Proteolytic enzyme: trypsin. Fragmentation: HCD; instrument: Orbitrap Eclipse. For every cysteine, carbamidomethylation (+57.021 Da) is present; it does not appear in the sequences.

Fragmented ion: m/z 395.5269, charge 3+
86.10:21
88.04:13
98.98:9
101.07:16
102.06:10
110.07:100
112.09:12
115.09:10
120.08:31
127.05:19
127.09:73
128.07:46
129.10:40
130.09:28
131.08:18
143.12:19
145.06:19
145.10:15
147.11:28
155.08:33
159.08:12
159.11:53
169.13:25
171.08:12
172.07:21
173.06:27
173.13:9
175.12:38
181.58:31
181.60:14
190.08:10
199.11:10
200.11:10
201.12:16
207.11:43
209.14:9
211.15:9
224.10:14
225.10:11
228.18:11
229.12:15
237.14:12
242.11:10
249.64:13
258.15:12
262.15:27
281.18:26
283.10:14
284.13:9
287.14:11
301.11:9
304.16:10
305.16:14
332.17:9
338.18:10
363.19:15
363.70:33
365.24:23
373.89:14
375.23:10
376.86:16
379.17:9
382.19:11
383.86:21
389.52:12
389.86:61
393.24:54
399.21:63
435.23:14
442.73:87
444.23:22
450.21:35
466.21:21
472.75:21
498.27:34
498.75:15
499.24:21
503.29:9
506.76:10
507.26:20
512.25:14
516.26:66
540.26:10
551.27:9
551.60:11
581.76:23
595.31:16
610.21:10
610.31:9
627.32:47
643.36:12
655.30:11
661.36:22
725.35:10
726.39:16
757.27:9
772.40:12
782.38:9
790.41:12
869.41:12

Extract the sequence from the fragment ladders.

Precursor neutral mass is 1183.559 Da (m/z 395.5269, charge state 3+).

y ions, from the C-terminus, starting at water plus a proton (19.018):
y1 175.12: +156.10 = R
y2 262.15: +87.03 = S
y3 399.21: +137.06 = H
y4 498.27: +99.06 = V
y5 627.32: +129.05 = E
y6 726.39: +99.07 = V
What is left from the last y ion to MH+: 458.18 = a stretch of undetermined residues

Starting from a proton (1.007), the b series reads from the N-terminus:
b2 173.06: +172.05 = a mass that would fit D + G
b3 301.11: +128.05 = Q

Between the cleavages of b 301.11 and y 726.39, by the precursor mass: 158.07 = a mass that would fit A + S, or G + T

The steps fix {172.05}Q{158.07}VEVHSR, where a mass stands for residues that they leave open.

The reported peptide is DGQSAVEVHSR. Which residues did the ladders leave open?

Gap 172.05 -> DG (172.048)
Gap 158.07 -> SA (158.069)
Total: 1183.558 Da calculated, 1183.559 Da from the precursor.

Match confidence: 99%
Peak assignments:
y1 175.12
y2 262.15
y3 399.21
y3^2+ 200.11
y4 498.27
y4^2+ 249.64
y5 627.32
y6 726.39
y6^2+ 363.70
y8^2+ 442.73
y9^2+ 506.76
y9^3+ 338.18
b2 173.06
b3 301.11
y3-17 382.19
y5-18^2+ 305.16
b3-18 283.10
a1 88.04
a2 145.06
p-18^3+ 389.52
int. SAV 258.15
int. QSA 287.14
immonium Q 101.07
immonium E 102.06
immonium H 110.07
immonium R-17 112.09